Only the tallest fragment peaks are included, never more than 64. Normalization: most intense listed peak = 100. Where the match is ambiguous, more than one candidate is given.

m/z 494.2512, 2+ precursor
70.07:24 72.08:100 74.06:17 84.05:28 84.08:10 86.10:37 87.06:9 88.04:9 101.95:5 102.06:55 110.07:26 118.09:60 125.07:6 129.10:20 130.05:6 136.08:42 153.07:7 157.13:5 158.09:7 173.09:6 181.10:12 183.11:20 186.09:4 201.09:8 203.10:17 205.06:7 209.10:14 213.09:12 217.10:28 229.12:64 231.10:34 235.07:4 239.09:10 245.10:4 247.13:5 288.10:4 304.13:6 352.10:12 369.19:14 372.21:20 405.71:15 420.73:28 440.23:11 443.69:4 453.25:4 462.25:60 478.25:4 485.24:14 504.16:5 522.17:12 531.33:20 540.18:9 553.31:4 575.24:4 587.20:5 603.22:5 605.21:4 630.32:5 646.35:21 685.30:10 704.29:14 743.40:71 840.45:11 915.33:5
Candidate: M[Oxidation]PPDTAARL, 0.99
Modified residues: oxidation on M1; Calculated monoisotopic mass: 986.4855 Da; Mass error: +2.4 ppm; Explained intensity: 32%; Bond coverage: 4 of 8; Protein's organism: Homo sapiens; Observed mass: 986.488 Da
Annotated peaks: 70.07 (immonium P), 74.06 (immonium T), 86.10 (immonium L/I), 88.04 (immonium D), 181.10 (b2-CH4SO), 217.10 (a2), 245.10 (b2), 372.21 (y7(2+)), 420.73 (y8(2+)), 462.25 (prec-CH4SO(2+)), 485.24 (prec-H2O(2+)), 531.33 (y5), 646.35 (y6), 743.40 (y7)

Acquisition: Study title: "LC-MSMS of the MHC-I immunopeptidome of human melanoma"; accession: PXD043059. This sample is of Homo sapiens origin. The sample: extract: MHC class I immunoprecipitated peptides. Which protease was used? None; the peptides were measured undigested. MS used: orbitrap.